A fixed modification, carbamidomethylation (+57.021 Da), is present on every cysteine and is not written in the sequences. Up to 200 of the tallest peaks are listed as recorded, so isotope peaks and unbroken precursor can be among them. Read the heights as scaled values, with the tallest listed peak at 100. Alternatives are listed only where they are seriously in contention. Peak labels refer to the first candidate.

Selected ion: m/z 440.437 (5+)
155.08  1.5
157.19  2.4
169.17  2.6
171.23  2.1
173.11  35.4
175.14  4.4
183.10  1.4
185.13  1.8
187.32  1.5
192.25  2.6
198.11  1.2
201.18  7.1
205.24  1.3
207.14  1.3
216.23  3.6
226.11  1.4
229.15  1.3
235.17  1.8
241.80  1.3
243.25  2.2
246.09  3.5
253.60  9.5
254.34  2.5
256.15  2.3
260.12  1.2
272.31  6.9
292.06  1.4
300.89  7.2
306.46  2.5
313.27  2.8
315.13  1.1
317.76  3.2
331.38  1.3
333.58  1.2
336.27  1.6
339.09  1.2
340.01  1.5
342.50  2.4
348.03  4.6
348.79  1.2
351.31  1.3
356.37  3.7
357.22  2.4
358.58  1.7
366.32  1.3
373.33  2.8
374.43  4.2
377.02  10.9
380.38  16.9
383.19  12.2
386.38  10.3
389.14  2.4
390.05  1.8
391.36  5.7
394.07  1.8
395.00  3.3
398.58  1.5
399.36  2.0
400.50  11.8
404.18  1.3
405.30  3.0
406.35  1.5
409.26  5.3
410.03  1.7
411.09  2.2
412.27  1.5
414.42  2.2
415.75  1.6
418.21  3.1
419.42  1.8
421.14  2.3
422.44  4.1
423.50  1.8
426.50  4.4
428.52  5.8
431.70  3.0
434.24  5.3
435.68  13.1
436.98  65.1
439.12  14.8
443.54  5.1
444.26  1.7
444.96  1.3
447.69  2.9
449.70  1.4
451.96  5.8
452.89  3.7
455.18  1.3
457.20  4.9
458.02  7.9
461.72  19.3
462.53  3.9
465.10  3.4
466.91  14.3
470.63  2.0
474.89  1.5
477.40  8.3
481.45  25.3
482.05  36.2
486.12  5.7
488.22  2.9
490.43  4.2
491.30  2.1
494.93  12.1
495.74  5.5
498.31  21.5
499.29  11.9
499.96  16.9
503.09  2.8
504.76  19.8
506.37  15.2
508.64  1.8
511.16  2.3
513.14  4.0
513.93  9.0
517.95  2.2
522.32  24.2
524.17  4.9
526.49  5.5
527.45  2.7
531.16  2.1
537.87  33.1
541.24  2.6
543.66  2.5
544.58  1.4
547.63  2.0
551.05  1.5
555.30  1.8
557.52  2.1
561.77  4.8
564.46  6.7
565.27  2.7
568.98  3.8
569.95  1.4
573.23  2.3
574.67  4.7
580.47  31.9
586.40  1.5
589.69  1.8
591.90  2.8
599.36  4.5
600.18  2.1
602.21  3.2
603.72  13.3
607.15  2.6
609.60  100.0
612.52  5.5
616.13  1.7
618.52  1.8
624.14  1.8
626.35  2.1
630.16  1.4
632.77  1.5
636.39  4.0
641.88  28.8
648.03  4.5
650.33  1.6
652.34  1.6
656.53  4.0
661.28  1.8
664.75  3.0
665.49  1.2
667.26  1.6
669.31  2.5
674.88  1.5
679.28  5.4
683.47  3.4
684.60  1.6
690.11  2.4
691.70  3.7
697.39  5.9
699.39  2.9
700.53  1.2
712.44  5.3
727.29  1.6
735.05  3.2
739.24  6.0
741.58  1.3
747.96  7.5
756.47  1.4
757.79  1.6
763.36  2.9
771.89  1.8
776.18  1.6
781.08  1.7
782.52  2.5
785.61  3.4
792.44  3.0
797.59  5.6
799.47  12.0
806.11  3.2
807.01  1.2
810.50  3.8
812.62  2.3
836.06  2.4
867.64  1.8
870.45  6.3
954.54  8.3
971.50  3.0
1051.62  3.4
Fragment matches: none
Likeliest peptide: unidentified
Measured neutral mass: 2197.149 Da

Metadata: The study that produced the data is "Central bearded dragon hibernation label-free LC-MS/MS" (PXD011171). Derived from Pogona vitticeps. Proteolysis was carried out with trypsin. The measurements were made on Orbitrap Fusion Lumos. Fragments were measured at unit resolution, so match them within 0.5 m/z.